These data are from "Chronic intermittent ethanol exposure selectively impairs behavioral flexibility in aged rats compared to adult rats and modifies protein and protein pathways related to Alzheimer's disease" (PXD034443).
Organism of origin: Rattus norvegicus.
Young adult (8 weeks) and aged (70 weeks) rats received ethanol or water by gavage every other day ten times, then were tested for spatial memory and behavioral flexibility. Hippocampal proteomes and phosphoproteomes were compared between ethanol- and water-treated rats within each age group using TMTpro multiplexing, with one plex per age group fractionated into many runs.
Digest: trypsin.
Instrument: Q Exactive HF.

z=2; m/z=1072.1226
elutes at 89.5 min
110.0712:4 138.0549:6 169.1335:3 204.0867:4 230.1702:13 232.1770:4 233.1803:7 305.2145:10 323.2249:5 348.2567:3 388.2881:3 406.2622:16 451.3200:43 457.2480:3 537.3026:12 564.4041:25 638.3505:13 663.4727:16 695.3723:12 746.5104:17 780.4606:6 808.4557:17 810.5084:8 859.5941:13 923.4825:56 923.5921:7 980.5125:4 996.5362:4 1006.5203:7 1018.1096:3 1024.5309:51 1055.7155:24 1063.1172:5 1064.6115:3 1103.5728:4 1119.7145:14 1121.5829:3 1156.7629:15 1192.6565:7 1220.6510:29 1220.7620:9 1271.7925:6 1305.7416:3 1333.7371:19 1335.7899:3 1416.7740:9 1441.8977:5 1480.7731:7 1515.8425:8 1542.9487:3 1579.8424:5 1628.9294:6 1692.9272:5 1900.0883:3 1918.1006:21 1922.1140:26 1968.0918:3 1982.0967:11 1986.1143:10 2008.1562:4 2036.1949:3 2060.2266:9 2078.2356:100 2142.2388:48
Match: [TMTpro]-TMTGLDTPVLM[Oxidation]VIK[TMTpro] (0.99)
Monoisotopic mass: 2142.2289 Da
Share of listed intensity explained: 64%
Bonds covered: 13 of 13
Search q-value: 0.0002
From protein: Oxidation resistance protein 1 (Oxr1, Q4V8B0)
Protein positions: 720-733
Protein's organism: Rattus norvegicus
Observed mass: 2142.231 Da
Residues whose order the peaks leave open: none
Ions assigned: b6 923.4825, b7 1024.5309, y1 451.3200, b9 1220.6510, y2 564.4041, y7-CH4SO 1055.7155, b10 1333.7371, y4-CH4SO 746.5104, b5 808.4557, b1 406.2622, y3 663.4727, y8-CH4SO 1156.7629, y7 1119.7145, y5-CH4SO 859.5941, b3 638.3505, b2 537.3026, b4 695.3723, intact tag 305.2145, b11-CH4SO 1416.7740, y8 1220.7620, b12-CH4SO 1515.8425, y4 810.5084, a9 1192.6565, b7-H2O 1006.5203, b11 1480.7731, y5 923.5921, b13-CH4SO 1628.9294, a5 780.4606, y9-CH4SO 1271.7925, b12 1579.8424, b13 1692.9272, y11-CH4SO 1441.8977, p-H2O++ 1063.1172, b8-H2O 1103.5728, a7 996.5362, b8 1121.5829, a10 1305.7416, y9 1335.7899, int(PVLM[Oxidation]) 457.2480, y12-CH4SO 1542.9487